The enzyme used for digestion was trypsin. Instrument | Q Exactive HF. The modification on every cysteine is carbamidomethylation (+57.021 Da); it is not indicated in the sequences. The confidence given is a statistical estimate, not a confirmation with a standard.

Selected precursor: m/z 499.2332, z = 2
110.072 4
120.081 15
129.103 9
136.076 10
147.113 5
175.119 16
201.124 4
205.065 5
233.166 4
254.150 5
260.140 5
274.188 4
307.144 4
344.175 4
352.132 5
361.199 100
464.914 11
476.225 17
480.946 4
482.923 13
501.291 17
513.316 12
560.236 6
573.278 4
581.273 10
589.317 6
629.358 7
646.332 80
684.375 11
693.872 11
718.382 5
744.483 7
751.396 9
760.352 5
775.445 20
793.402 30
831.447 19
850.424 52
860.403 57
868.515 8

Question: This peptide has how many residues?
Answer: Number of residues: 8.

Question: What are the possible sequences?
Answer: M[+15.9949]GFGIDWR
Match confidence: 99%
Runners-up: none

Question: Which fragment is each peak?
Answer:
F immonium	120.081
y1	175.119
b2	205.065
y2-17	344.175
b3	352.132
y2	361.199
y3	476.225
y5	646.332
y6	793.402
y7	850.424

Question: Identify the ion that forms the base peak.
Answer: Identity of m/z 361.199: y2 - the last 2 residues (WR), charge 1+.

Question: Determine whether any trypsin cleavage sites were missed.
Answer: No site was missed.

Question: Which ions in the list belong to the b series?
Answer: b2 and b3.